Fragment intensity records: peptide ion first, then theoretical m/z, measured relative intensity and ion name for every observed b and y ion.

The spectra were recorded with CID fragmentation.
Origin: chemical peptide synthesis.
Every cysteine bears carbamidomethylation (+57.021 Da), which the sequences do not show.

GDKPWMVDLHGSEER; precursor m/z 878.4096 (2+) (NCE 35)
301.151 2 b3
304.162 4 y2
407.699 2 b7^2
471.717 4 y8^2
520.236 9 y4
521.252 4 y9^2
577.258 27 y5
584.283 11 b5
586.772 20 y10^2
590.284 4 b10^2
618.795 11 b11^2
679.812 9 y11^2
714.317 33 y6
715.323 22 b6
728.338 84 y12^2
791.354 7 b14^2
792.385 100 y13^2
814.392 49 b7
827.401 49 y7
929.419 38 b8
942.428 53 y8
1041.496 27 y9
1042.503 36 b9
1172.536 18 y10
1179.562 16 b10
1236.583 2 b11
1323.615 4 b12
1358.616 4 y11
1452.658 16 b13
1455.669 44 y12
1581.700 13 b14

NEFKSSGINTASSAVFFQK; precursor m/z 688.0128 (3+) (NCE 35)
244.093 9 b2
275.171 7 y2
391.161 9 b3
413.727 3 y7^2
422.240 48 y3
432.217 3 b8^2
457.243 5 y8^2
489.238 14 b9^2
492.761 3 y9^2
519.256 5 b4
539.762 34 b10^2
543.285 14 y10^2
569.308 81 y4
575.280 78 b11^2
600.306 19 y11^2
606.288 3 b5
618.796 24 b12^2
656.848 21 y12^2
662.312 14 b13^2
668.377 72 y5
697.831 12 b14^2
728.875 7 y14^2
739.414 45 y6
747.365 74 b15^2
750.342 5 b7
772.391 3 y15^2
820.899 55 b16^2
826.446 36 y7
836.439 9 y16^2
863.426 21 b8
894.434 21 b17^2
909.973 33 y17^2
913.478 100 y8
958.463 50 b18^2
974.494 3 y18^2
977.469 7 b9
984.515 19 y9
1078.516 3 b10
1085.563 5 y10
1149.553 3 b11

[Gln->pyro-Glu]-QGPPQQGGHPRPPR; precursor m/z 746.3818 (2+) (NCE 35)
266.114 9 b3
272.172 3 y2
363.166 7 b4
369.224 63 y3
408.733 3 y7^2
437.244 5 y8^2
484.223 2 b10^2
491.225 19 b5
501.273 5 y9^2
525.326 3 y4
562.273 43 b11^2
565.302 3 y10^2
610.800 2 b12^2
613.829 5 y11^2
619.283 11 b6
622.378 33 y5
659.326 6 b13^2
662.355 42 y12^2
676.305 16 b7
733.326 5 b8
759.437 5 y6
816.459 3 y7
870.385 73 b9
873.480 7 y8
967.438 9 b10
1001.539 2 y9
1123.539 100 b11
1220.592 1 b12
1317.645 4 b13

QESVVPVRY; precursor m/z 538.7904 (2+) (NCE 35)
182.081 1 y1
258.108 17 b2
317.190 1 y5^2
338.182 19 y2
345.140 4 b3
410.240 7 y7^2
437.251 6 y3
444.209 12 b4
448.253 20 b8^2
474.761 1 y8^2
534.303 41 y4
543.277 19 b5
633.372 100 y5
732.440 13 y6
739.398 1 b7
819.472 58 y7

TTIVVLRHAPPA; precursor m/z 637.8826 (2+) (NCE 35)
187.108 3 y2
284.160 44 y3
355.198 3 y4
392.258 4 b7^2
415.255 5 b4
460.787 2 b8^2
480.293 5 y9^2
492.257 4 y5
496.306 16 b9^2
514.324 3 b5
536.835 13 y10^2
544.832 17 b10^2
587.359 2 y11^2
593.359 12 b11^2
627.408 1 b6
648.358 6 y6
761.442 10 y7
783.509 4 b7
860.510 11 y8
920.568 8 b8
959.578 4 y9
991.605 100 b9

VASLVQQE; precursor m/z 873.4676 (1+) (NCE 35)
258.145 2 b3
276.119 4 y2
371.229 7 b4
404.178 30 y3
470.297 45 b5
503.246 15 y4
598.356 62 b6
616.330 9 y5
703.362 40 y6
726.414 100 b7
774.399 4 y7

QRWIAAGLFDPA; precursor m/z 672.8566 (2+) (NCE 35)
285.167 2 b2
302.135 15 y3
449.203 9 y4
471.246 3 b3
522.293 2 b9^2
562.287 4 y5
579.806 26 b10^2
584.330 20 b4
608.827 4 y11^2
619.309 19 y6
628.333 10 b11^2
655.367 22 b5
690.346 9 y7
726.405 21 b6
761.383 13 y8
783.426 7 b7
874.467 3 y9
896.510 25 b8
1043.578 32 b9
1060.546 4 y10
1158.605 100 b10

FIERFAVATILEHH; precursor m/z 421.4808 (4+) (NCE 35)
156.077 5 y1
261.160 5 b2
268.135 7 y4^2
293.136 1 y2
324.677 2 y5^2
375.201 3 y6^2
379.873 2 y10^3
382.708 3 b6^2
410.719 6 y7^2
432.242 2 b7^2
460.253 4 y8^2
467.761 2 b8^2
474.921 100 y12^3
495.772 3 y9^2
509.949 6 b13^3
512.616 14 y13^3
518.285 13 b9^2
535.262 16 y4
546.303 2 b4
648.346 2 y5
1035.562 1 b9